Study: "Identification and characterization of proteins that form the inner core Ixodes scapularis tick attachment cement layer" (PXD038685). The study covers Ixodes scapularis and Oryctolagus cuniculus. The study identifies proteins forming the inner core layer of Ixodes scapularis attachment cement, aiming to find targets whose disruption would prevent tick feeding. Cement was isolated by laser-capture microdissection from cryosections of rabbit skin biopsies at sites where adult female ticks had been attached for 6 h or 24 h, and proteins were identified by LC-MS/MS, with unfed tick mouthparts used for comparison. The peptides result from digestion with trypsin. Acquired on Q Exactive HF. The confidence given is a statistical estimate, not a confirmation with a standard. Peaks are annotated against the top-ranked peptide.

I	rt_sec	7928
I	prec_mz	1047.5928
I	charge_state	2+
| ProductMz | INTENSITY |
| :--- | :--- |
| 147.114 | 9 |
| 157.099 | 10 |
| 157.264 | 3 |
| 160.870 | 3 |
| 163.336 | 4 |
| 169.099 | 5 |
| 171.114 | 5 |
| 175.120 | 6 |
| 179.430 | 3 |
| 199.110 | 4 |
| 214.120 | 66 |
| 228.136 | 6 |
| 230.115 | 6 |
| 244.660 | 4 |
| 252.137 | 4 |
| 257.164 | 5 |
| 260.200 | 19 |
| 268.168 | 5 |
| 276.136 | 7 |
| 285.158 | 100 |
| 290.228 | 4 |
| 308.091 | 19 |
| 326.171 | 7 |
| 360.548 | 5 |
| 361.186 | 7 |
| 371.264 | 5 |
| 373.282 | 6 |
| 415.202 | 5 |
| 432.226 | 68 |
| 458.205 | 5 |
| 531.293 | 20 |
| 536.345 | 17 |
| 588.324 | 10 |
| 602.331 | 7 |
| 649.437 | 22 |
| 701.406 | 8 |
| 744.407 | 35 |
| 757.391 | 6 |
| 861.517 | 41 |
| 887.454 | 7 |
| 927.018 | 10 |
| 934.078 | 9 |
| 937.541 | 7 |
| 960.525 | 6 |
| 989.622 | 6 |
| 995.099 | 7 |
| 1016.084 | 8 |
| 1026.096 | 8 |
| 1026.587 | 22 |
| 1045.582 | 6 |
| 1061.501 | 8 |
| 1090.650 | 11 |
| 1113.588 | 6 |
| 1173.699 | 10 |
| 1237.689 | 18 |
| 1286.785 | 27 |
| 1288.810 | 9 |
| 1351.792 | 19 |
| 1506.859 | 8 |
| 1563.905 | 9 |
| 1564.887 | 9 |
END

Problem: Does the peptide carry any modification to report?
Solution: Yes. Modification(s): carbamylation on the N-terminus and oxidation on M9.

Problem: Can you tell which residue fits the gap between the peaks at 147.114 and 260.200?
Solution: A residue mass of 113.084, that of leucine or isoleucine (L/I), matches the observed gap of 113.086.

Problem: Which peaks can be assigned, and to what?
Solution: 147.114 is y1 +K | 260.200 is y2 +L | 373.282 is y3 +L | 536.345 is y4 +Y | 649.437 is y5 +L | 861.517 is y7 +PD | 989.622 is y8 +K | 1090.650 is y9 +T | 1237.689 is y10 +M(ox) | 1563.905 is y13 +NVL | 157.099 is b1 +(carb)-I | 214.120 is b2 +G | 285.158 is b3 +A | 432.226 is b4 +F | 531.293 is b5 +V | 744.407 is b7 +NV | 1173.699 is y10-CH4SO | 1286.785 is y11-CH4SO | 960.525 is y17-H2O 2+ | 257.164 is a3 | 276.136 is GAF internal | 326.171 is PDL internal

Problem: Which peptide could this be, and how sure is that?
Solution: (carb)-IGAFVNVLM(ox)TKPDLYLLK 0.90

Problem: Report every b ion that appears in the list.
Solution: b1, b2, b3, b4, b5 and b7.

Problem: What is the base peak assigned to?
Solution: The ion at m/z 285.158 is b3, corresponding to the first 3 residues (IGA), charge 1+.

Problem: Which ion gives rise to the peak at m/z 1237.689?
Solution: The signal at m/z 1237.689 corresponds to y10, namely the last 10 residues (MTKPDLYLLK), charge 1+.